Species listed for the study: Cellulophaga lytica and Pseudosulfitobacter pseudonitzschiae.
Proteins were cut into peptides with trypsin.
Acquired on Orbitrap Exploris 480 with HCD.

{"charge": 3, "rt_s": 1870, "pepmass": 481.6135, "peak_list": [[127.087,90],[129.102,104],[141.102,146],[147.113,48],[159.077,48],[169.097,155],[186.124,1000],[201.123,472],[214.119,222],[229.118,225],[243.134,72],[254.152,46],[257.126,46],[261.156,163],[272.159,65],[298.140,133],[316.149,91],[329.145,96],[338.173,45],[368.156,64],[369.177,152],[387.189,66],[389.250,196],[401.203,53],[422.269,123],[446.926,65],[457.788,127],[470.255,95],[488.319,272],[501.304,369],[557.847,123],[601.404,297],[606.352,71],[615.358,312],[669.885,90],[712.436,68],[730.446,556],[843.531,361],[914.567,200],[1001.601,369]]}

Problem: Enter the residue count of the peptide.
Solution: 14 residues long.

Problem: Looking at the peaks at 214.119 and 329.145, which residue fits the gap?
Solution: The two peaks differ by 115.026; this matches aspartate (D), residue mass 115.027.

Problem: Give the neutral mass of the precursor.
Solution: Neutral mass = 3 × (m/z − 1.00728) = 1441.819 Da.

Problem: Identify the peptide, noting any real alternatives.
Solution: NVDLSALEIVKGGK [0.99]

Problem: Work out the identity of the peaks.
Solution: 129.102 y1-H2O, 147.113 y1, 159.077 SA internal, 186.124 a2, 201.123 LS internal, 214.119 b2, 229.118 DL internal, 243.134 LE internal, 254.152 LSA-H2O internal, 261.156 y3, 272.159 LSA internal, 298.140 DLS-H2O internal, 316.149 DLS internal, 329.145 b3, 387.189 DLSA internal, 389.250 y4, 401.203 SALE internal, 422.269 y8^2, 457.788 y9^2, 488.319 y5, 501.304 y10^2, 557.847 y11^2, 601.404 y6, 606.352 y12-H2O^2, 615.358 y12^2, 712.436 y7-H2O, 730.446 y7, 843.531 y8, 914.567 y9, 1001.601 y10

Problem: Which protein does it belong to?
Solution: PfkB domain protein (Celly_1249, F0RGP8, Cellulophaga lytica), residues 66 to 79.